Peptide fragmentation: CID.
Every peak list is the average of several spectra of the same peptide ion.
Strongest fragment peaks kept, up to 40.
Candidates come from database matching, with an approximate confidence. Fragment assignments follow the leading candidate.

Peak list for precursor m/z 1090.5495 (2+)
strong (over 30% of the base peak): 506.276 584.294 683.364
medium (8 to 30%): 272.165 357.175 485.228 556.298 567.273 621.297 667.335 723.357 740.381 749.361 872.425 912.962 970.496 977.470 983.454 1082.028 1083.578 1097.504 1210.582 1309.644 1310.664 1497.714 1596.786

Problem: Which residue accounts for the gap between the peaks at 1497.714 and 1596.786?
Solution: Between the peaks lies a gap of 99.072, matching valine (V), for which the residue mass is 99.068.

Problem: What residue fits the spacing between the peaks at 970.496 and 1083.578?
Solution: Measured gap 113.082 versus residue mass 113.084: a match to leucine or isoleucine (L/I).

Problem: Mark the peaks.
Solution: 272.165 [y2] | 357.175 [b3] | 485.228 [b4] | 506.276 [y4] | 556.298 [a5] | 567.273 [b5-NH3] | 584.294 [b5] | 621.297 [y5] | 683.364 [b6] | 723.357 [b7-NH3] | 740.381 [b7] | 749.361 [y6] | 970.496 [b9] | 983.454 [y8] | 1082.028 [precursor-NH3^2] | 1083.578 [b10] | 1097.504 [y9] | 1210.582 [y10] | 1309.644 [y11] | 1310.664 [y11 iso1] | 1497.714 [y13] | 1596.786 [y14]

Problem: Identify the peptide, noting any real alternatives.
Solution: NLEQVVGMVLNSFQDPHPR, 99%